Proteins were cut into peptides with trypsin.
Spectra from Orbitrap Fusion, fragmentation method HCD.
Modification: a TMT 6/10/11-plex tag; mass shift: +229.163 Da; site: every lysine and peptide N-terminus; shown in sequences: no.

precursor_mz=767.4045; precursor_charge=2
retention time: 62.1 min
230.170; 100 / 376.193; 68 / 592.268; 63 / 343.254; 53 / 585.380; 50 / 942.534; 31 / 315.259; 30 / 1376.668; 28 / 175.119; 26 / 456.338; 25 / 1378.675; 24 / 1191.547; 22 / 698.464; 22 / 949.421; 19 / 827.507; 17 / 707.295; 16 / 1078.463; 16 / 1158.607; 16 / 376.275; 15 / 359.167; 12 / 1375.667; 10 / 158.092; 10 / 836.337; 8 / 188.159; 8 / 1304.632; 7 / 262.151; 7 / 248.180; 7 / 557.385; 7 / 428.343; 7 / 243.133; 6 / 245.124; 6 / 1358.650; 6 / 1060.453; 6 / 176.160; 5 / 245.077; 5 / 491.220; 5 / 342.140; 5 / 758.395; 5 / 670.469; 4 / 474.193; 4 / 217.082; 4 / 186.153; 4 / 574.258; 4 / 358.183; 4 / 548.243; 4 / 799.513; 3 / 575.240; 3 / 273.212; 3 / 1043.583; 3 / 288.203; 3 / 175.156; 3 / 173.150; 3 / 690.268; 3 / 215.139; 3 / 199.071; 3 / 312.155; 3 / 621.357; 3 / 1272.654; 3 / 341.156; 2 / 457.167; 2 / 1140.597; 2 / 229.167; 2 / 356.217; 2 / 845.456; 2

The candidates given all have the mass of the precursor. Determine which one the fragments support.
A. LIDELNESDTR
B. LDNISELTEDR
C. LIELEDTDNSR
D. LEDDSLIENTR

C, that is, LIELEDTDNSR. Match counts for b and y ions: 5 for A, 3 for B, 19 for C and 3 for D.

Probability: 99%
Annotated peaks:
y1-NH3+	158.092
y1+	175.119
internal DT-H2O	199.071
internal IE-CO	215.139
internal DT	217.082
whole tag	230.170
internal IE	243.133
internal ED	245.077
y2-NH3+	245.124
y2+	262.151
a1+	315.259
b1+	343.254
internal IEL	356.217
y3-H2O+	358.183
y3-NH3+	359.167
y3+	376.193
a2+	428.343
b2+	456.338
y4-NH3+	474.193
y4+	491.220
a3+	557.385
y5-H2O+	574.258
y5-NH3+	575.240
b3+	585.380
y5+	592.268
a4+	670.469
y6-NH3+	690.268
b4+	698.464
y6+	707.295
p-H2O++	758.395
a5+	799.513
b5+	827.507
y7+	836.337
b6+	942.534
y8+	949.421
b7+	1043.583
y9-H2O+	1060.453
y9+	1078.463
b8-H2O+	1140.597
b8+	1158.607
y10+	1191.547
b9+	1272.654